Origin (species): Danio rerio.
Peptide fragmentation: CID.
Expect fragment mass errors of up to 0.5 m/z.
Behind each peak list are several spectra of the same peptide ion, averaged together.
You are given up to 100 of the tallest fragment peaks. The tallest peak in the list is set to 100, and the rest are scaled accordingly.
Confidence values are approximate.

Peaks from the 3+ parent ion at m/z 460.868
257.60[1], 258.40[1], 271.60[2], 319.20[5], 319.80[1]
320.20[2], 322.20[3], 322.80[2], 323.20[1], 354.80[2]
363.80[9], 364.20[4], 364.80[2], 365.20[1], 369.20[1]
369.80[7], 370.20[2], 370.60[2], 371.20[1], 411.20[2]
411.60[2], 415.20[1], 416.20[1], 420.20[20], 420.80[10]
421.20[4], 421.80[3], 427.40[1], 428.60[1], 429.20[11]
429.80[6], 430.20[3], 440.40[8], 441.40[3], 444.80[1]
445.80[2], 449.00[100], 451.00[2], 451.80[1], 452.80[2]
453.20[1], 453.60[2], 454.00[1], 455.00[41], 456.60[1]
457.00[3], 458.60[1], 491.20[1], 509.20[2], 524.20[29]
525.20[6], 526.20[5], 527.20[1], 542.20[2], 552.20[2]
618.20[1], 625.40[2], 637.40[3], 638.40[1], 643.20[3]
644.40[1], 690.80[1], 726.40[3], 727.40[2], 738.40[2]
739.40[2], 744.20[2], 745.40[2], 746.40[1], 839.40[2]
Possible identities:
1. HC[Carbamidomethyl]MITTLC[Carbamidomethyl]C[Carbamidomethyl]GK 0.99
Theoretical neutral mass: 1379.5818 Da
Protein: Rhodopsin (rho, P35359)
Order taken from the database: H1-T5, C9-K11
Fragment matches:
y3+	364.20
y4+	524.20
y5+	637.40
y5++	319.20
y6+	738.40
y6++	369.80
b5+	643.20
b5++	322.20
b6-H2O+	726.40
b6-H2O++	363.80
y7++ or b7-H2O++	420.20
b3+ or b7++	429.20
precursor-H2O+++	455.00
y4+ 13C	525.20
y5+ 13C	638.40
b6-H2O+ 13C	727.40